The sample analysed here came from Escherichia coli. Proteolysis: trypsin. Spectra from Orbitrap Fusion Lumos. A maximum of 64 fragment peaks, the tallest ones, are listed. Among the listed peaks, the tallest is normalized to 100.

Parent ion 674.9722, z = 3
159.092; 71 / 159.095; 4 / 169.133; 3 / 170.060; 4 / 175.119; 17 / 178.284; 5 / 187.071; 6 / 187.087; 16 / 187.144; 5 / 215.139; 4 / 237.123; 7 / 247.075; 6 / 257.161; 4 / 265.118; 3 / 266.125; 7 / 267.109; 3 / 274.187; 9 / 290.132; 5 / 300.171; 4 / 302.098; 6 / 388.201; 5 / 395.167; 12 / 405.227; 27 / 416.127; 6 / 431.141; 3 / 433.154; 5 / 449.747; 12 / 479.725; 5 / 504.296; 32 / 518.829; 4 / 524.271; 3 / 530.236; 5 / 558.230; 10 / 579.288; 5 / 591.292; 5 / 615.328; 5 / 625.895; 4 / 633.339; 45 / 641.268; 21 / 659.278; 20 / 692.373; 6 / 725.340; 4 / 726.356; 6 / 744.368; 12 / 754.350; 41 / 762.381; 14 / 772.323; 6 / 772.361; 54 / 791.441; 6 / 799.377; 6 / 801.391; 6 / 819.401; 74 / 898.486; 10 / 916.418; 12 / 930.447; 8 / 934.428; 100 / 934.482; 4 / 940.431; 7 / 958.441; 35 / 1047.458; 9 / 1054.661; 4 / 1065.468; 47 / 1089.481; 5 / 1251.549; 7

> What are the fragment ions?
ion	m/z
y1	175.12
y2	274.19
y3	405.23
y4	504.30
y5	633.34
y6	762.38
y7	819.40
y8	934.43
y9	1065.47
y10	1251.55
b3	266.13
b4	395.17
b5	558.23
b6	659.28
b7	772.36
b8	958.44
b8^2	479.73
b9	1089.48
y2-17	257.16
y3-17	388.20
y5-18	615.33
y6-18	744.37
y7-18	801.39
y8-18	916.42
y9-18	1047.46
b6-18	641.27
b7-18	754.35
b8-18	940.43
a5	530.24
a8	930.45
internal-GE	187.07
internal-TL-28	187.14
internal-TL	215.14
internal-YT-28	237.12
internal-MD	247.08
internal-YT	265.12
internal-HE	267.11
internal-LW	300.17
internal-DGE	302.10
internal-DGEE	431.14
internal-WMD	433.15
imm. W	159.09

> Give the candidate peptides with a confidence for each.
AGHEYTLWMDGEEVMVR [confident, 99%]

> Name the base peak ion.
The peak at m/z 934.428 belongs to y8, i.e. the last 8 residues (DGEEVMVR), charge 1+.

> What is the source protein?
UPF0231 protein YacL (yacL, P0A8E6), residues 59 to 75.

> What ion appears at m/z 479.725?
The annotation at m/z 479.725 is b8^2, which stands for the first 8 residues (AGHEYTLW), charge 2+.